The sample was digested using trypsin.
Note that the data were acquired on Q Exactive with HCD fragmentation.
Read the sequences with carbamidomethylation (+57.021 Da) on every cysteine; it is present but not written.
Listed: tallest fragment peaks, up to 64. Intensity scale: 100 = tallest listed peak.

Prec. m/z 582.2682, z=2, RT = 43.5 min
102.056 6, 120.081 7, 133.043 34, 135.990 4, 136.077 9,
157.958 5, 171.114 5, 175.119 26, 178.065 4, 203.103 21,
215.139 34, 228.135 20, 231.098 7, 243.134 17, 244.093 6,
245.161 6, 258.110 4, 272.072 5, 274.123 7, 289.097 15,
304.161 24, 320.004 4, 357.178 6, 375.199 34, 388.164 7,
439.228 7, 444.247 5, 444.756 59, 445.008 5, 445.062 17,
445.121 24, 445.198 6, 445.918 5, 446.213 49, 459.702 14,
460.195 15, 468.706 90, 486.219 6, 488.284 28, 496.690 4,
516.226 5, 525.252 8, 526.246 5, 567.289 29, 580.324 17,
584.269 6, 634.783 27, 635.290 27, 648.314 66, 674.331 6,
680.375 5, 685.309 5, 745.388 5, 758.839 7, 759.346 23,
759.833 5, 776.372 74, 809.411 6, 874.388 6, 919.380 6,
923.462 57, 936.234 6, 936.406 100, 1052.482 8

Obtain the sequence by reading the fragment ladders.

With m/z 582.2682 and charge 2+, the precursor has a neutral mass of 1162.522 Da.

For the y series, read from the C-terminus and start from water plus a proton (19.018):
y1 175.119: +156.101 = R
y2 304.161: +129.042 = E
y3 375.199: +71.038 = A
y4 488.284: +113.085 = L/I
y5 648.314: +160.030 = C(+57.02)
y6 776.372: +128.058 = Q
y7 936.406: +160.034 = C(+57.02)
Gap between the last y ion and the whole peptide (MH+): 227.12 = perhaps A + R, or L/I + N, or Q + V (order unknown)

b ladder as read from the N-terminus, with a proton (1.007) as the base:
b? 228.135: +227.128 = perhaps A + R, or L/I + N, or Q + V (order unknown)
b? 388.164: +160.029 = C(+57.02)
b? 516.226: +128.062 = Q

Result: [227.128]CQCLAER, incomplete where a mass is shown. Read L as L or I.

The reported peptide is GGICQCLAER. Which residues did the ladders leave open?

227.128: GGI, 227.127 by calculation
Peptide mass: 1162.522 Da (calculated).

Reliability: almost certain, 99%
Ion assignments: immonium E (102.06); immonium C(cam) (133.04); int(GI) (171.11); y1+ (175.12); b3+ (228.14); int(IC) (274.12); int(CQ) (289.10); y2+ (304.16); y3+ (375.20); b4+ (388.16); y7-H2O++ (459.70); y7-NH3++ (460.20); y7++ (468.71); y4+ (488.28); b5+ (516.23); y8++ (525.25); y5+ (648.31); y6-NH3+ (759.35); y6+ (776.37); y7-NH3+ (919.38); y7+ (936.41)